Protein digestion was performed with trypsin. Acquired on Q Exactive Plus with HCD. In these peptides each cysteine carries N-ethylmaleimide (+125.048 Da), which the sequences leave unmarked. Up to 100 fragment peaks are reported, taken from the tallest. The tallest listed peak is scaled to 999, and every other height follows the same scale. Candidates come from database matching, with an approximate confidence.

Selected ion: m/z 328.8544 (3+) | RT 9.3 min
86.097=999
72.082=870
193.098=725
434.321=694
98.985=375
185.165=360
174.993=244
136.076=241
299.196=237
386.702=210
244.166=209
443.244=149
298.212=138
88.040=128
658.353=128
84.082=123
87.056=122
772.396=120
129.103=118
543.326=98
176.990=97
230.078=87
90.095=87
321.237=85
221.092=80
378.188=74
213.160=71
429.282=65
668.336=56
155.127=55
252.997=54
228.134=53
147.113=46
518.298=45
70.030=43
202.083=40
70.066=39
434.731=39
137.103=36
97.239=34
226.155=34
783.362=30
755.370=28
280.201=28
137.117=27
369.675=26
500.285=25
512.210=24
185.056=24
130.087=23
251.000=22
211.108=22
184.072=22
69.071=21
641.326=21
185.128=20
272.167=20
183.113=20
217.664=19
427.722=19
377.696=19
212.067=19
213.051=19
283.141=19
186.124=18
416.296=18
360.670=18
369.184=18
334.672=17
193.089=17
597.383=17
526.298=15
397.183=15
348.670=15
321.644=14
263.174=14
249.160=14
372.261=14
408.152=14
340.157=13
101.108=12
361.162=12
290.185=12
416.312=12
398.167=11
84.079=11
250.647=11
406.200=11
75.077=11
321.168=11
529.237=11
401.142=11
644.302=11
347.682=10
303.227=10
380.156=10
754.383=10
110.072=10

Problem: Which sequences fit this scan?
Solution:
- VINDNGKPK (confidence 0.99)

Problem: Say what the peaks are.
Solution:
y1: 147.113
y2: 244.166
y3: 372.261
y4: 429.282
y5: 543.326
y5++: 272.167
y6: 658.353
y7: 772.396
y7++: 386.702
y8++: 443.244
b2: 213.160
y1-H2O: 129.103
y1-NH3: 130.087
y2-H2O: 226.155
y5-NH3: 526.298
y6-NH3: 641.326
y6-NH3++: 321.168
y7-H2O: 754.383
y7-NH3: 755.370
y7-H2O++: 377.696
y7-NH3++: 378.188
y8-NH3++: 434.731
a2: 185.165
int GK: 186.124
int ND-CO: 202.083
int IN: 228.134
int ND: 230.078
int NDNG: 401.142
imm(P): 70.066
imm(V): 72.082
imm(K-NH3): 84.082
imm(L/I): 86.097
imm(N): 87.056
imm(D): 88.040
imm(K): 101.108

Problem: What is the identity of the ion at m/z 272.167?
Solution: That's y5++ at m/z 272.167, in other words the last 5 residues (NGKPK), charge 2+.